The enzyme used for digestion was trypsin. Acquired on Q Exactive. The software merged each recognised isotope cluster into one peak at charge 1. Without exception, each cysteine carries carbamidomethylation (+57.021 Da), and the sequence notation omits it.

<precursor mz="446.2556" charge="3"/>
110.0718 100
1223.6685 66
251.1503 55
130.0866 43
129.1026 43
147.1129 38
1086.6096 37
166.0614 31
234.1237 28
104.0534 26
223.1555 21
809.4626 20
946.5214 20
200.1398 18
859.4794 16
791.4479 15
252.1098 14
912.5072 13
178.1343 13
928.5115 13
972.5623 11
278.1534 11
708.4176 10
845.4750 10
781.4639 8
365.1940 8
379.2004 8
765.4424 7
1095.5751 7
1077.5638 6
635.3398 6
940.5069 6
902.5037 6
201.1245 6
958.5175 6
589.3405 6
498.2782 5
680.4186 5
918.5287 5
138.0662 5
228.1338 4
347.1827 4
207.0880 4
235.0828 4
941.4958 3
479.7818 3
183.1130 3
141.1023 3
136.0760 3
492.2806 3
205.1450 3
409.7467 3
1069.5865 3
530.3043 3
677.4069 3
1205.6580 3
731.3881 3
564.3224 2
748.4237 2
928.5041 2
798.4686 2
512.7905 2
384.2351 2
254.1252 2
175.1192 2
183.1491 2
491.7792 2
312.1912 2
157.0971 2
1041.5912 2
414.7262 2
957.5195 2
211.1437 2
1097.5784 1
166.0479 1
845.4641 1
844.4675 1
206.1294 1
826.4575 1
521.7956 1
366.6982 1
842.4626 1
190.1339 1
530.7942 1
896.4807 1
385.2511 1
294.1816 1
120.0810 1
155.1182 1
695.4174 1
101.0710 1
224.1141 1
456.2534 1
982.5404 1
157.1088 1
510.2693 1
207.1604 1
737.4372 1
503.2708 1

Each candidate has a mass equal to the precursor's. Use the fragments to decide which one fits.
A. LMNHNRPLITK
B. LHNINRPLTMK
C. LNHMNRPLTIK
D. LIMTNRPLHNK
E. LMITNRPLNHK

(B)
Matching b and y ions: 2 for A, 15 for B, 6 for C, 3 for D and 3 for E.

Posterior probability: 99%
Peak identities: 104.0534 -> imm(M), 110.0718 -> imm(H), 129.1026 -> y(1)-H2O, 130.0866 -> y(1)-NH3, 147.1129 -> y(1), 183.1491 -> PL-CO internal, 200.1398 -> NI-CO internal, 211.1437 -> PL internal, 223.1555 -> a(2), 224.1141 -> HN-CO internal, 228.1338 -> NI internal, 251.1503 -> b(2), 252.1098 -> HN internal, 278.1534 -> y(2), 294.1816 -> PLT-H2O internal, 312.1912 -> PLT internal, 347.1827 -> b(3)-H2O, 365.1940 -> b(3), 379.2004 -> y(3), 384.2351 -> INR internal, 414.7262 -> b(7)-NH3^2+, 479.7818 -> b(8)^2+, 492.2806 -> y(4), 498.2782 -> NINR internal, 521.7956 -> b(9)-NH3^2+, 530.3043 -> b(9)^2+, 589.3405 -> y(5), 731.3881 -> b(6)-NH3, 748.4237 -> b(6), 842.4626 -> y(7)-NH3, 845.4750 -> b(7), 859.4794 -> y(7), 972.5623 -> y(8), 1041.5912 -> b(9)-H2O, 1069.5865 -> y(9)-NH3, 1086.6096 -> y(9), 1205.6580 -> y(10)-H2O, 1223.6685 -> y(10)